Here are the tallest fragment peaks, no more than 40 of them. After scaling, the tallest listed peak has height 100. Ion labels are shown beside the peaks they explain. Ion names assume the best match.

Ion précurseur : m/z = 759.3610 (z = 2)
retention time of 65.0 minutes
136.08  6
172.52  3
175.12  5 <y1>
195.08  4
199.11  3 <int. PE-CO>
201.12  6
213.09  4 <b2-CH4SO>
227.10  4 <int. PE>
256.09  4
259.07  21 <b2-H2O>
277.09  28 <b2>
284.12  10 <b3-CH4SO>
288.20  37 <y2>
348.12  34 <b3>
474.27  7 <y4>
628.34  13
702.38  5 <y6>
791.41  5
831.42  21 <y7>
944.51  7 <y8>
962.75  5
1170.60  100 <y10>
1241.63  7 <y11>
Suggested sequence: M(ox)EAPEIELDADLR - confident
Modifications: oxidation on M1 | Elemental formula: C63H104N16O25S | Explained intensity: 87% | Protein's organism: Mus musculus | Order not fixed by the main ion series: M1-E2, P4-E5, L8-D9, A10-D11

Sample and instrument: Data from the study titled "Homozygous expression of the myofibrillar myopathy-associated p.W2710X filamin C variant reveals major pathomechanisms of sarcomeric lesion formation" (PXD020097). The biological material was derived from Mus musculus. Conditions of this sample: material: soleus muscle fiber sarcoplasm, laser-microdissected; extract: tryptic digest. Protease: trypsin. Instrument used: Q Exactive.